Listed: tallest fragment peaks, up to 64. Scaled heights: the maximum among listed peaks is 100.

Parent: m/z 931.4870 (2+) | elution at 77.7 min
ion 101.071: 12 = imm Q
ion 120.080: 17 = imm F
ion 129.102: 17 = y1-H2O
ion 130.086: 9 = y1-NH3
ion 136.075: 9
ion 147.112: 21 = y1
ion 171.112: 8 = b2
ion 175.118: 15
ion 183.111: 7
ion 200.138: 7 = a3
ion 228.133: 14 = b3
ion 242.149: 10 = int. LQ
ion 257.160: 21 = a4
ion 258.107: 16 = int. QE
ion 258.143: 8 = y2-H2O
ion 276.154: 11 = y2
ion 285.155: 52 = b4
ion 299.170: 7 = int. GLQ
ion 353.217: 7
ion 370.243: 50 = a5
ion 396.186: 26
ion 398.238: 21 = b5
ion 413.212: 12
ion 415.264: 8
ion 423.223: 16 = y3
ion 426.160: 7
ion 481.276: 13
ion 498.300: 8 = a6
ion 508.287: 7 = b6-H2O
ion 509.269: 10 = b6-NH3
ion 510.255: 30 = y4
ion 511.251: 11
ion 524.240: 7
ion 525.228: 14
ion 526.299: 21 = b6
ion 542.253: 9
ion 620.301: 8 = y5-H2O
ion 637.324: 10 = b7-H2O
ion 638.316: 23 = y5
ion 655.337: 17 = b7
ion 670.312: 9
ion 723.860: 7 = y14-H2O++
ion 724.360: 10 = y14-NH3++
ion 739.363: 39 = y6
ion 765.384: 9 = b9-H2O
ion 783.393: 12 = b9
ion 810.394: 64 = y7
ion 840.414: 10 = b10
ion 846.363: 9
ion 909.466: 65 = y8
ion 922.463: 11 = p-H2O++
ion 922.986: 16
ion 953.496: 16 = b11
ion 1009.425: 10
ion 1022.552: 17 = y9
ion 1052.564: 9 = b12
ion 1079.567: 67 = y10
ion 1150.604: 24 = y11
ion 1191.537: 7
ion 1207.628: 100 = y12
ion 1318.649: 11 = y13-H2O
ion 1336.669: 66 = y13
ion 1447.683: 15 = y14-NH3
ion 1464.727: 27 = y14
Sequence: LGGGLQEGAGIVATQSFEK
Confidence: near certain, 99%
Close rivals: nothing close
Chemical formula: C81H132N22O28 | Calculated monoisotopic mass: 1860.9581 Da | Mass error: +0.7 ppm | Intensity explained: 84% | Bond coverage: 17 of 18 | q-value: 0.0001 | Taxon: Marchantia polymorpha | Measured neutral mass: 1860.959 Da | Stretches of unproven order: L1-G2

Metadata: The sample comes from Marchantia polymorpha. Recorded for this sample: run type: fraction series; material: thallus with rhizoids; pooled conditions: Tak-1, Tak-2, Mpfer-1, Mpmri-1; extract: strong cation exchange fractionation; fraction: SCX fraction 6. Protein digestion was performed with trypsin. Tandem mass spectra were obtained on Q Exactive Plus by means of HCD fragmentation.